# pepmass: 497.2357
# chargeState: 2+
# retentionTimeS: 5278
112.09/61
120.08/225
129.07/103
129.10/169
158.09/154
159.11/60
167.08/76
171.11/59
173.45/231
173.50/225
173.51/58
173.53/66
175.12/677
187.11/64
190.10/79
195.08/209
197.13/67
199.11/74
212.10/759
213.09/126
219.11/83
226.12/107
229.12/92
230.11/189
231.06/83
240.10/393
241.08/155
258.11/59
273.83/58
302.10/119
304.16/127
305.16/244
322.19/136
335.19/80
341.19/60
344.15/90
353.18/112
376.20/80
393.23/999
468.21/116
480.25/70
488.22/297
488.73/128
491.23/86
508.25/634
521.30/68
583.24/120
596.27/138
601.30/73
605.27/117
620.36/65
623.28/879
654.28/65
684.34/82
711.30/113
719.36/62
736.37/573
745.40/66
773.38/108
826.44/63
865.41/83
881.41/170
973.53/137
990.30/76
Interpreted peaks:
immonium R-NH3 112.09
immonium F 120.08
y1-NH3 158.09
y1 175.12
int AF 219.11
int LD 229.12
a2 230.11
int DD 231.06
b2-H2O 240.10
b2-NH3 241.08
b2 258.11
int DDA 302.10
y2-NH3 305.16
y2 322.19
int LDD 344.15
b3-H2O 353.18
y3-NH3 376.20
y3 393.23
b4-H2O 468.21
y4-NH3 491.23
y4 508.25
b5-H2O 583.24
y5-H2O 605.27
y5 623.28
b6-H2O 654.28
y6 736.37
y7 865.41
Plausible peptides:
* QELDDAFR | 0.99
PTMs: none | Formula: C42H64N12O16 | Calculated monoisotopic mass: 992.4563 Da | Error: +0.5 ppm | Backbone bonds with an ion: 7 of 7 | Protein match: Serine/threonine-protein kinase MRCK alpha (CDC42BPA, Q5VT25) | Location: 521-528 | Organism: Homo sapiens | Neutral mass: 992.457 Da | Residues the ladder does not order: none

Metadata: Taxon: Homo sapiens. The sample: material: immortalized podocytes, streptavidin pulldown; treatment: BioID bait Cdc42; genotype: nucleotide-free mutant. enzyme=trypsin. MS/MS acquired on Orbitrap Fusion.